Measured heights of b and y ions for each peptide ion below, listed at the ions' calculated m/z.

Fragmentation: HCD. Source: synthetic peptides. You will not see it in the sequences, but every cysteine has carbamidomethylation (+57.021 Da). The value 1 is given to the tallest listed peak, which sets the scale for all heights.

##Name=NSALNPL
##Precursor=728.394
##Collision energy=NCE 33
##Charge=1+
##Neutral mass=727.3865
| MZ | Rel. Int. | ion |
| ----- | ----- | ----- |
| 202.082 | 0.65 | b2 |
| 229.155 | 0.96 | y2 |
| 273.119 | 1.00 | b3 |
| 343.198 | 0.32 | y3 |
| 386.203 | 0.37 | b4 |
| 500.246 | 0.20 | b5 |
$$$$

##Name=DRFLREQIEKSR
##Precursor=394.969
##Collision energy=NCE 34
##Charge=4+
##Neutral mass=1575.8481
| MZ | Rel. Int. | ion |
| ----- | ----- | ----- |
| 175.119 | 0.26 | y1 |
| 195.627 | 0.03 | y3++ |
| 262.151 | 0.42 | y2 |
| 272.135 | 0.06 | b2 |
| 344.698 | 0.07 | b5++ |
| 380.719 | 0.01 | y6++ |
| 390.246 | 0.45 | y3 |
| 409.219 | 0.27 | b6++ |
| 419.204 | 0.06 | b3 |
| 435.914 | 0.02 | y10+++ |
| 439.242 | 0.01 | b10+++ |
| 468.253 | 0.02 | b11+++ |
| 473.249 | 1.00 | b7++ |
| 519.289 | 0.21 | y4 |
| 523.291 | 0.02 | y8++ |
| 529.791 | 0.11 | b8++ |
| 532.288 | 0.02 | b4 |
| 594.312 | 0.09 | b9++ |
| 632.373 | 0.02 | y5 |
$$$$

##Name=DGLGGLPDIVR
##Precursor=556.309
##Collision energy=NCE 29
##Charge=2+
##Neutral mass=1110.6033
| MZ | Rel. Int. | ion |
| ----- | ----- | ----- |
| 173.056 | 0.05 | b2 |
| 175.119 | 0.03 | y1 |
| 274.187 | 0.02 | y2 |
| 286.140 | 0.12 | b3 |
| 300.179 | 0.04 | y5++ |
| 343.161 | 0.08 | b4 |
| 387.271 | 0.07 | y3 |
| 400.183 | 0.07 | b5 |
| 470.285 | 0.01 | y9++ |
| 502.298 | 0.01 | y4 |
| 513.267 | 0.07 | b6 |
| 599.351 | 0.91 | y5 |
| 712.435 | 0.09 | y6 |
| 769.457 | 0.27 | y7 |
| 826.478 | 1.00 | y8 |
| 939.562 | 0.02 | y9 |
$$$$

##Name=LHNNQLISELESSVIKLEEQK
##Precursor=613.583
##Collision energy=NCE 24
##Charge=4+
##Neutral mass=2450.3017
| MZ | Rel. Int. | ion |
| ----- | ----- | ----- |
| 275.171 | 0.02 | y2 |
| 304.151 | 0.11 | b5++ |
| 360.693 | 0.19 | b6++ |
| 417.235 | 0.07 | b7++ |
| 460.751 | 0.03 | b8++ |
| 468.264 | 0.01 | y12+++ |
| 479.236 | 0.01 | b4 |
| 525.272 | 0.02 | b9++ |
| 540.289 | 0.05 | y14+++ |
| 577.984 | 0.04 | y15+++ |
| 580.830 | 0.06 | y10++ |
| 581.814 | 0.02 | b10++ |
| 607.295 | 0.21 | b5 |
| 645.351 | 0.15 | y11++ |
| 646.341 | 0.04 | y5 |
| 701.893 | 0.22 | y12++ |
| 720.379 | 0.35 | b6 |
| 766.414 | 0.15 | y13++ |
| 774.436 | 0.01 | y6 |
| 809.930 | 1.00 | y14++ |
| 833.463 | 0.07 | b7 |
| 866.472 | 0.32 | y15++ |
| 887.520 | 0.02 | y7 |
| 923.014 | 0.03 | y16++ |
| 1049.537 | 0.02 | b9 |
| 1160.652 | 0.01 | y10 |
$$$$

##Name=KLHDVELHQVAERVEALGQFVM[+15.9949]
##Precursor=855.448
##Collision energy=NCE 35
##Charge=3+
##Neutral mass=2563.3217
| MZ | Rel. Int. | ion |
| ----- | ----- | ----- |
| 166.053 | 1.00 | y1 |
| 242.186 | 0.04 | b2 |
| 265.122 | 0.47 | y2 |
| 379.245 | 0.07 | b3 |
| 412.190 | 0.08 | y3 |
| 486.767 | 0.05 | b8++ |
| 494.272 | 0.09 | b4 |
| 550.796 | 0.09 | b9++ |
| 593.341 | 0.06 | b5 |
| 597.270 | 0.01 | y5 |
| 600.330 | 0.03 | b10++ |
| 635.849 | 0.01 | b11++ |
| 722.383 | 0.06 | b6 |
| 778.421 | 0.02 | b13++ |
| 827.955 | 0.02 | b14++ |
| 835.467 | 0.07 | b7 |
| 892.476 | 0.11 | b15++ |
| 927.995 | 0.10 | b16++ |
| 972.526 | 0.05 | b8 |
| 984.537 | 0.09 | b17++ |
| 1013.047 | 0.14 | b18++ |
| 1077.077 | 0.31 | b19++ |
| 1100.585 | 0.02 | b9 |
| 1150.611 | 0.10 | b20++ |
| 1199.653 | 0.01 | b10 |
| 1200.145 | 0.02 | b21++ |
$$$$

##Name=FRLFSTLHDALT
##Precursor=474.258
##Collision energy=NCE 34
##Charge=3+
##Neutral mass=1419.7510
| MZ | Rel. Int. | ion |
| ----- | ----- | ----- |
| 120.066 | 0.41 | y1 |
| 304.177 | 0.03 | b2 |
| 326.184 | 0.01 | b5++ |
| 417.261 | 0.02 | b3 |
| 501.780 | 0.12 | b8++ |
| 559.293 | 1.00 | b9++ |
| 564.329 | 0.04 | b4 |
| 594.812 | 0.22 | b10++ |
| 651.361 | 0.04 | b5 |
| 752.409 | 0.08 | b6 |
| 865.493 | 0.24 | b7 |
$$$$

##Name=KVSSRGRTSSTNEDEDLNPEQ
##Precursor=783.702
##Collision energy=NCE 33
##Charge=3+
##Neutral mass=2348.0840
| MZ | Rel. Int. | ion |
| ----- | ----- | ----- |
| 147.076 | 0.28 | y1 |
| 276.119 | 0.04 | y2 |
| 373.172 | 0.47 | y3 |
| 487.215 | 0.02 | y4 |
| 631.334 | 0.01 | b12++ |
| 695.855 | 0.04 | b13++ |
| 753.369 | 0.27 | b14++ |
| 817.890 | 0.07 | b15++ |
| 875.404 | 0.62 | b16++ |
| 931.946 | 0.18 | b17++ |
| 988.967 | 1.00 | b18++ |
| 1102.015 | 0.15 | b20++ |
$$$$

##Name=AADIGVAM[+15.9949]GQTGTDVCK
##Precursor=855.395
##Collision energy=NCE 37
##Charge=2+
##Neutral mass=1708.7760
| MZ | Rel. Int. | ion |
| ----- | ----- | ----- |
| 143.081 | 0.29 | b2 |
| 147.113 | 0.07 | y1 |
| 258.108 | 1.00 | b3 |
| 307.143 | 0.58 | y2 |
| 371.193 | 0.03 | b4 |
| 406.212 | 0.21 | y3 |
| 428.214 | 0.22 | b5 |
| 521.239 | 0.18 | y4 |
| 527.282 | 0.07 | b6 |
| 598.320 | 0.03 | b7 |
| 622.286 | 0.11 | y5 |
| 679.308 | 0.31 | y6 |
| 780.356 | 0.33 | y7 |
| 908.414 | 0.03 | y8 |
| 965.436 | 0.33 | y9 |
| 1112.471 | 0.07 | y10 |
| 1183.508 | 0.12 | y11 |
| 1339.598 | 0.05 | y13 |
$$$$

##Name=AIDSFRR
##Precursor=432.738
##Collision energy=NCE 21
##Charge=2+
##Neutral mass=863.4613
| MZ | Rel. Int. | ion |
| ----- | ----- | ----- |
| 175.119 | 0.19 | y1 |
| 185.128 | 0.16 | b2 |
| 283.164 | 1.00 | y4++ |
| 300.155 | 0.05 | b3 |
| 331.220 | 0.01 | y2 |
| 340.677 | 0.17 | y5++ |
| 397.219 | 0.07 | y6++ |
| 478.288 | 0.02 | y3 |
| 565.320 | 0.03 | y4 |
| 680.347 | 0.13 | y5 |
| 690.357 | 0.16 | b6 |
$$$$

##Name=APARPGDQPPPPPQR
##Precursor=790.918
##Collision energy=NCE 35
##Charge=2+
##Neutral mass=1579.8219
| MZ | Rel. Int. | ion |
| ----- | ----- | ----- |
| 169.097 | 0.08 | b2 |
| 175.119 | 0.27 | y1 |
| 240.134 | 0.05 | b3 |
| 396.235 | 0.22 | b4 |
| 397.201 | 0.08 | b8++ |
| 400.230 | 0.02 | y3 |
| 445.728 | 0.19 | b9++ |
| 494.254 | 0.19 | b10++ |
| 497.283 | 0.07 | y4 |
| 542.780 | 0.06 | b11++ |
| 591.307 | 0.01 | b12++ |
| 594.336 | 0.08 | y5 |
| 665.337 | 1.00 | b7 |
| 671.355 | 0.06 | y12++ |
| 691.389 | 0.15 | y6 |
| 706.873 | 0.02 | y13++ |
| 755.400 | 0.02 | y14++ |
| 788.441 | 0.32 | y7 |
| 793.395 | 0.25 | b8 |
| 890.448 | 0.06 | b9 |
| 916.500 | 0.57 | y8 |
| 987.501 | 0.06 | b10 |
| 1084.553 | 0.06 | b11 |
| 1185.601 | 0.33 | y11 |
| 1406.718 | 0.08 | b14 |
$$$$

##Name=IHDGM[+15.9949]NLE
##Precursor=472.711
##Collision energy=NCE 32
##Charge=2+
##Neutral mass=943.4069
| MZ | Rel. Int. | ion |
| ----- | ----- | ----- |
| 148.060 | 0.35 | y1 |
| 251.150 | 0.20 | b2 |
| 261.145 | 0.08 | y2 |
| 285.621 | 0.10 | b5++ |
| 342.642 | 0.09 | b6++ |
| 366.177 | 0.10 | b3 |
| 399.184 | 0.03 | b7++ |
| 423.199 | 0.12 | b4 |
| 570.234 | 0.38 | b5 |
| 684.277 | 1.00 | b6 |
| 797.361 | 0.10 | b7 |
$$$$

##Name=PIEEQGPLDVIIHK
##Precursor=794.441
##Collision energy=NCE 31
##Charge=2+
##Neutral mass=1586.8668
| MZ | Rel. Int. | ion |
| ----- | ----- | ----- |
| 147.113 | 0.12 | y1 |
| 211.144 | 0.92 | b2 |
| 284.172 | 1.00 | y2 |
| 340.187 | 0.77 | b3 |
| 397.256 | 0.47 | y3 |
| 467.790 | 0.04 | y8++ |
| 469.229 | 0.49 | b4 |
| 496.300 | 0.04 | y9++ |
| 510.340 | 0.32 | y4 |
| 560.330 | 0.03 | y10++ |
| 597.288 | 0.27 | b5 |
| 609.408 | 0.32 | y5 |
| 624.851 | 0.02 | y11++ |
| 654.309 | 0.14 | b6 |
| 689.372 | 0.08 | y12++ |
| 724.435 | 0.15 | y6 |
| 745.914 | 0.05 | y13++ |
| 837.519 | 0.05 | y7 |
| 864.446 | 0.05 | b8 |
| 934.572 | 0.41 | y8 |
| 979.473 | 0.22 | b9 |
| 991.594 | 0.78 | y9 |
| 1078.542 | 0.18 | b10 |
| 1119.652 | 0.15 | y10 |
| 1191.626 | 0.12 | b11 |
| 1248.695 | 0.26 | y11 |
| 1304.710 | 0.08 | b12 |
| 1377.737 | 0.42 | y12 |
| 1441.769 | 0.01 | b13 |
| 1490.821 | 0.05 | y13 |
$$$$

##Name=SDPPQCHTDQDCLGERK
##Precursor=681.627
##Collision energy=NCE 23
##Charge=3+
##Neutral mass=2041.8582
| MZ | Rel. Int. | ion |
| ----- | ----- | ----- |
| 203.066 | 0.17 | b2 |
| 872.380 | 0.67 | y14++ |
| 920.907 | 1.00 | y15++ |
$$$$

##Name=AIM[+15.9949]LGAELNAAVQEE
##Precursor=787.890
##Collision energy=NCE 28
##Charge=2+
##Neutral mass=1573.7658
| MZ | Rel. Int. | ion |
| ----- | ----- | ----- |
| 148.060 | 1.00 | y1 |
| 185.128 | 0.18 | b2 |
| 277.103 | 0.64 | y2 |
| 332.164 | 0.55 | b3 |
| 405.162 | 0.82 | y3 |
| 445.248 | 0.18 | b4 |
| 502.269 | 0.18 | b5 |
| 504.230 | 0.18 | y4 |
| 573.307 | 0.27 | b6 |
| 575.267 | 0.18 | y5 |
| 702.349 | 0.45 | b7 |
| 929.476 | 0.18 | b9 |
| 1000.513 | 0.55 | b10 |
| 1071.550 | 0.55 | b11 |
| 1170.619 | 0.27 | b12 |
$$$$